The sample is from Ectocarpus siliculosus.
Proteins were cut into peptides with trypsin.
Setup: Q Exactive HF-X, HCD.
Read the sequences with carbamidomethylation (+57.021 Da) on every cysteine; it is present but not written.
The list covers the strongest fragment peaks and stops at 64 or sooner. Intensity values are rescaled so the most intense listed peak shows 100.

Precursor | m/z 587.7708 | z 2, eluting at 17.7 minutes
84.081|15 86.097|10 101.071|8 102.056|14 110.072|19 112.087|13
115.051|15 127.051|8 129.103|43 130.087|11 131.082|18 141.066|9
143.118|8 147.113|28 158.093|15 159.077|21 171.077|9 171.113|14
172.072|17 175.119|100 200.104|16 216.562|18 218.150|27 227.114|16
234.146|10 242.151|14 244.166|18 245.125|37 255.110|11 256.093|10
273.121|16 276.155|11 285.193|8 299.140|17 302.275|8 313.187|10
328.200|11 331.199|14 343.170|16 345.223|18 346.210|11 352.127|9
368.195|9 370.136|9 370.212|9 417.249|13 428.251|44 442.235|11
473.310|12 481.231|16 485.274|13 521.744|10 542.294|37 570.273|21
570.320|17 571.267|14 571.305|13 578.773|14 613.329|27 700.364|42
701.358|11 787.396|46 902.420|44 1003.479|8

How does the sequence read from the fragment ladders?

The precursor sits at m/z 587.7708 with charge 2+, so the neutral mass is 1173.527 Da.

With water plus a proton (19.018) as the starting point, the y ladder from the C-terminus reads:
y1 147.113: +128.095 = K
y2 234.146: +87.033 = S
y3 331.199: +97.053 = P
y4 428.251: +97.052 = P
y5 485.274: +57.023 = G
y6 542.294: +57.020 = G
y7 613.329: +71.035 = A
y8 700.364: +87.035 = S
y9 787.396: +87.032 = S
y10 902.420: +115.024 = D
y11 1003.479: +101.059 = T
Last y ion to MH+: 171.06 = a mass that would fit G + N

With a proton (1.007) as the starting point, the b ladder from the N-terminus reads:
b 115.051: +114.044 = perhaps N, or G + G
b 172.072: +57.021 = G
b 273.121: +101.049 = T

So far the sequence reads (114.044 Da)GTDSSAGGPPSK, with masses in place of the unread parts.

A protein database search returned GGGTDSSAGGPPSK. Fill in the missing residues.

114.044 Da is GG, whose residues add up to 114.043.
Total: 1173.526 Da calculated, 1173.527 Da from the precursor.

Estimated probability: 0.99
Fragment annotation: 787.396 is y9, 428.251 is y4, 902.420 is y10, 129.103 is y1-H2O, 700.364 is y8, 245.125 is a4, 542.294 is y6, 147.113 is y1, 613.329 is y7, 172.072 is b3, 273.121 is b4, 115.051 is b2, 84.081 is imm. K-NH3, 331.199 is y3, 578.773 is parent-H2O^2+, 485.274 is y5, 130.087 is y1-NH3, 255.110 is b4-H2O, 521.744 is y12-H2O^2+, 313.187 is y3-H2O, 234.146 is y2, 370.136 is b5-H2O, 1003.479 is y11